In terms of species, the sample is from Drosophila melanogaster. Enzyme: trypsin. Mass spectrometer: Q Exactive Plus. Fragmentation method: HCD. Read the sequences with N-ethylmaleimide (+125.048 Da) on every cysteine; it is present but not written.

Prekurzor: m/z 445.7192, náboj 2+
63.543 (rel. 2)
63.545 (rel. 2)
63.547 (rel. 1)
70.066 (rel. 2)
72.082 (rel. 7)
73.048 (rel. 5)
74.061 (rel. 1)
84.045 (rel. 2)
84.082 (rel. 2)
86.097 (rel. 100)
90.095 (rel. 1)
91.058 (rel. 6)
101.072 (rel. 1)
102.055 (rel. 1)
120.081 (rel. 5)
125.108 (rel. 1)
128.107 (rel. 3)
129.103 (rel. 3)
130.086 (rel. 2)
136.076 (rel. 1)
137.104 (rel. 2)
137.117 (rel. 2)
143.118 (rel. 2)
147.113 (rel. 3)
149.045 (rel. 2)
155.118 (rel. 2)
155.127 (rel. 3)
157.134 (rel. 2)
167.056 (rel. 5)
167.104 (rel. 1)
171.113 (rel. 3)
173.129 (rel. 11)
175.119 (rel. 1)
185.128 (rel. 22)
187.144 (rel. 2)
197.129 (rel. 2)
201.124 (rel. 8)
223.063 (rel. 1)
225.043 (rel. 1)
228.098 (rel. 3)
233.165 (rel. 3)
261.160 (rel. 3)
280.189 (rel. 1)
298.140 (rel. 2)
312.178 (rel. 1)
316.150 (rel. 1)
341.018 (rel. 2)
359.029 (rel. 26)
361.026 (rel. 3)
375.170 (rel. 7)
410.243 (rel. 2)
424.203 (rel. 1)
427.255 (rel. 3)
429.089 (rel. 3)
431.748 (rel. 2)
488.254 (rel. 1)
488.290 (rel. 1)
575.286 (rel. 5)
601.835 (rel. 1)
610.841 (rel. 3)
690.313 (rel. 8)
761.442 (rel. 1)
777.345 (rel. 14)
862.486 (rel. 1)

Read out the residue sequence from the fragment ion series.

From precursor m/z 445.7192 and charge 2+, the neutral mass comes to 889.424 Da.

y fragments, read from the C-terminus, starting with one water and one proton (19.018):
y1 147.113: +128.095 = K
y2 375.170: +228.057 = C(+125.05)
y3 488.254: +113.084 = L/I
y4 575.286: +87.032 = S
y5 690.313: +115.027 = D
y6 777.345: +87.032 = S
Difference between MH+ and the last y ion: 113.09 = L/I

b series (read from the N-terminus; start 1.007, a proton):
b2 201.124: +200.117 = tentatively L/I + S, or T + V, order unknown
b3 316.150: +115.026 = D

The spectrum matches LSDSLCK, whose calculated mass is 889.422 Da. Note that the steps do not separate L from I.

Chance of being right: 99%
Assignments:
y1 147.113
y2 375.170
y3 488.254
y4 575.286
y5 690.313
y6 777.345
b2 201.124
b3 316.150
y1-H2O 129.103
y1-NH3 130.086
b3-H2O 298.140
a2 173.129
Imm-K-NH3 84.082
Imm-L/I 86.097